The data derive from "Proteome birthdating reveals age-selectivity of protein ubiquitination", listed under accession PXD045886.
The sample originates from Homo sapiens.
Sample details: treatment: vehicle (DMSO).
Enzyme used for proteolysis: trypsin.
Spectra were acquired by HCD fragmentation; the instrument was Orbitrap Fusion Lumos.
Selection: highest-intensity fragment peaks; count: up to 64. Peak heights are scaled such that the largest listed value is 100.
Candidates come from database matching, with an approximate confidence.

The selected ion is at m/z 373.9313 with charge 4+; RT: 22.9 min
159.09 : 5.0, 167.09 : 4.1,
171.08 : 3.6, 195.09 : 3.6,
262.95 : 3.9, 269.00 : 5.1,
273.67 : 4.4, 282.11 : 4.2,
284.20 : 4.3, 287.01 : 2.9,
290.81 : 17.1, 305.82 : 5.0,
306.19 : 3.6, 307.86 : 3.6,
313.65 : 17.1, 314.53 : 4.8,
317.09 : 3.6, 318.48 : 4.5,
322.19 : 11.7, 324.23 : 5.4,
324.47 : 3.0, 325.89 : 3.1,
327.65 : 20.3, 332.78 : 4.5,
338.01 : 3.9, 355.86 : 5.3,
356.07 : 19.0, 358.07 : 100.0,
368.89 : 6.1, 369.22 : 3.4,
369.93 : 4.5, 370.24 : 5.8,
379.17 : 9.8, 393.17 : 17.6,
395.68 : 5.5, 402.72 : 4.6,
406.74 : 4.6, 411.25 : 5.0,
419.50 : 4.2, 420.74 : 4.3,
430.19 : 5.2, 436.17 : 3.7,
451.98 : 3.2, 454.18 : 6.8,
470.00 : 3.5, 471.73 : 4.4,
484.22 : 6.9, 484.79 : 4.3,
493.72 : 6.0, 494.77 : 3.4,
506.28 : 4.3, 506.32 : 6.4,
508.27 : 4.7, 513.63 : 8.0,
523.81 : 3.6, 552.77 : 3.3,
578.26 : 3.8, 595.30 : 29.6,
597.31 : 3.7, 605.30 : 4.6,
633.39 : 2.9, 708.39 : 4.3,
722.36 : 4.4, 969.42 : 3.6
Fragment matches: 322.19: y2 +FR, 508.27: y3 +W, 595.30: y4 +S, 708.39: y5 +L, 552.77: y9^2+, 195.09: b2 +HG, 327.65: b7^2+, 393.17: b8^2+ +M, 484.22: b10-H2O^2+, 167.09: a2, 159.09: imm. W
Best hit: HGGHAGHMLSWFR
Conf.: secure, 99%
Close rivals: -
Molecular formula: C67H93N23O15S
Theoretical neutral mass: 1491.6942 Da
Cleavages seen: 7 of 12
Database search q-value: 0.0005
From protein: GATOR2 complex protein MIOS (MIOS, Q9NXC5)
Organism: Homo sapiens
Order taken from the database: H1-G2, G3-H4, A5-H7, F12-R13